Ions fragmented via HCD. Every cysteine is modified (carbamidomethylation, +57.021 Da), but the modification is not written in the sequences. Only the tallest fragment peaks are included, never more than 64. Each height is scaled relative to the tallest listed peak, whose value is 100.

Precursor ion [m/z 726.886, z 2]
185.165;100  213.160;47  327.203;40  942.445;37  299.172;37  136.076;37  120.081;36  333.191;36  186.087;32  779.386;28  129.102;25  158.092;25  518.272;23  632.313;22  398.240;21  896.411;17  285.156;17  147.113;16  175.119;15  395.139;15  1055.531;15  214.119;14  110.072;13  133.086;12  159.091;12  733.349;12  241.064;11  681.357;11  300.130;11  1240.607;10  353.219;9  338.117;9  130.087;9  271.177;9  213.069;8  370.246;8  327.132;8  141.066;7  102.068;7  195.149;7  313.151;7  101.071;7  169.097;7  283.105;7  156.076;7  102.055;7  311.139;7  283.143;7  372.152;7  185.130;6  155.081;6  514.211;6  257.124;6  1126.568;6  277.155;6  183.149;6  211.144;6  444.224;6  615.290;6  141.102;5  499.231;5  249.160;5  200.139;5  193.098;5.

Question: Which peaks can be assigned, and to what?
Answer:
  101.071 imm Q
  120.081 imm F
  129.102 y1-H2O
  130.087 y1-NH3
  136.076 imm Y
  147.113 y1
  158.092 internal-NA-CO
  159.091 imm W
  185.130 internal-AL
  185.165 a2
  186.087 internal-NA
  195.149 b2-H2O
  213.160 b2
  214.119 internal-VN
  249.160 internal-LY-CO
  277.155 internal-LY
  283.143 internal-YF-CO
  285.156 internal-VNA
  299.172 internal-NAL
  300.130 internal-NGQ
  311.139 internal-YF
  327.203 b3
  333.191 y2
  370.246 a4
  398.240 b4
  444.224 y3-NH3
  518.272 y4
  615.290 y5-NH3
  632.313 y5
  779.386 y6
  942.445 y7
  1055.531 y8
  1126.568 y9
  1240.607 y10

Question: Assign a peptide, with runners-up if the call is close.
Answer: LVNALYFNGQWK
Probability: 0.99